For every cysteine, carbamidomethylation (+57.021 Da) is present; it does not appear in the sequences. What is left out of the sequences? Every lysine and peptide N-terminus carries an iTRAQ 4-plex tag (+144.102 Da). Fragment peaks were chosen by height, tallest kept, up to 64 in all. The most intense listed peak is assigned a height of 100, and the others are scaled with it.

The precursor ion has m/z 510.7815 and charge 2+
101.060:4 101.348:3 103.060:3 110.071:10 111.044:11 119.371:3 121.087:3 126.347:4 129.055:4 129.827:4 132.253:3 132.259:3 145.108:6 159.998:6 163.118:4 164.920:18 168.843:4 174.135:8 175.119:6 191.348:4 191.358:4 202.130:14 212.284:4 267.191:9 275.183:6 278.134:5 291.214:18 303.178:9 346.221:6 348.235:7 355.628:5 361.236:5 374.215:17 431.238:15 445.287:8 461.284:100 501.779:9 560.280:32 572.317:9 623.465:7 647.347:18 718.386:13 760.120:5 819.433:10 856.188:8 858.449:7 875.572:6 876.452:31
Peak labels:
mz,ion
291.214,y1 +K
348.235,y2 +G
461.284,y3 +P[Oxidation]
647.347,y5 +GE
718.386,y6 +A
819.433,y7 +T
202.130,b1 +G
303.178,b2 +T
374.215,b3 +A
431.238,b4 +G
560.280,b5 +E
572.317,y4-H2O
174.135,a1
275.183,a2
346.221,a3
501.779,precursor-H2O^2
145.108,tag ion
Top hit: GTAGEP[Oxidation]GK
Certainty: strong, 90%
Formula: C37[13C]6H73N11[15N]2O15; Calculated monoisotopic mass: 1019.5491 Da; Precursor mass error: -0.6 ppm; Share of listed intensity explained: 59%; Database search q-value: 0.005; Protein: Collagen alpha-1(I) chain (Col1a1, P11087); Protein positions: 576-583; Species: Mus musculus; Observed mass: 1019.548 Da

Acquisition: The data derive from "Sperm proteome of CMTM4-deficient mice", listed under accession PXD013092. Organism: Mus musculus. Experimental condition: material: sperm; itraq mix: Cmtm4 knockout and wild type. Digestion of the proteins employed trypsin. The mass spectrometer used for acquisition was Q Exactive.